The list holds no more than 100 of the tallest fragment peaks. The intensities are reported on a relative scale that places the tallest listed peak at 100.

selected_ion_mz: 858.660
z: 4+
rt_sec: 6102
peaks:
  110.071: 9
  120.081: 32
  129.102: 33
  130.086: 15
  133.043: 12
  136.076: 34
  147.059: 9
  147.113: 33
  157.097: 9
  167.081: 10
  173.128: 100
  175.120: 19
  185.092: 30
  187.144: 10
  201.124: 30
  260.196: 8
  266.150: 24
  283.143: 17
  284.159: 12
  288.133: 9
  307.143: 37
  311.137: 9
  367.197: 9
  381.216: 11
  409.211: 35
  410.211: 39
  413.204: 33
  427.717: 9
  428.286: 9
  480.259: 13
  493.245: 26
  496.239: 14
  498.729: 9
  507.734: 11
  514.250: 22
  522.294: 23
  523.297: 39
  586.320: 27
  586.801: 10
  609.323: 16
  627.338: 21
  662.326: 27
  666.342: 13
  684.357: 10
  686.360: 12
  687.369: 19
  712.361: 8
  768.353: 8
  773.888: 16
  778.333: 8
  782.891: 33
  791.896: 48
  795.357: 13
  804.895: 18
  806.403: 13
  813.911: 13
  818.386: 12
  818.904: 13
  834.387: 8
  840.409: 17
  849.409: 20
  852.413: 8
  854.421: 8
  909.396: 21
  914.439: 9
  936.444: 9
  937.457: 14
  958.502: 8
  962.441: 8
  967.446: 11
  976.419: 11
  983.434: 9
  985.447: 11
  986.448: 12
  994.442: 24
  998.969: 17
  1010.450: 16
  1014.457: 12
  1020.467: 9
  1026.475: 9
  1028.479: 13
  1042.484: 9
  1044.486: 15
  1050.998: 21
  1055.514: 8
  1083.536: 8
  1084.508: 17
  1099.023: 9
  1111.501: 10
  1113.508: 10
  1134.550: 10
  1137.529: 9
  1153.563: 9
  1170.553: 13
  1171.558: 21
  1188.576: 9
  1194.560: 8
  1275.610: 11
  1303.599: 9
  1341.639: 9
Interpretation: SLPSVETLGC[Carbamidomethyl]TSVIC[Carbamidomethyl]SDK[Carbamidomethyl]TGTLTTNQMSVC[Carbamidomethyl]K - very low; SLPSVETLGC[Carbamidomethyl]TSVIC[Carbamidomethyl]SD[Carbamidomethyl]KTGTLTTNQMSVC[Carbamidomethyl]K - very low
Ion assignments, assuming the first:
y1-H2O: 129.102
y1-NH3: 130.086
immonium C(cam): 133.043
y1: 147.113
a2: 173.128
b2: 201.124
int(PSV-H2O): 266.150
int(PSV): 284.159
y2: 307.143
b4-H2O: 367.197
int(PSVE): 413.204
y4: 493.245
int(PSVET): 514.250
int(PSVETL): 627.338
y14-NH3++: 804.895
y16++: 914.439
y8: 967.446
y17-H2O++: 985.447
y17++: 994.442
b10-H2O: 1026.475
y18-NH3++: 1042.484
b10: 1044.486
y18++: 1050.998
y21++: 1194.560

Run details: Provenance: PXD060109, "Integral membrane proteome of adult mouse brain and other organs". The sample material stems from Mus musculus. Experimental condition: genotype: wild type; material: skeletal muscle; extract: integral membrane fraction (carbonate-extracted); time: adult. Proteolysis: trypsin.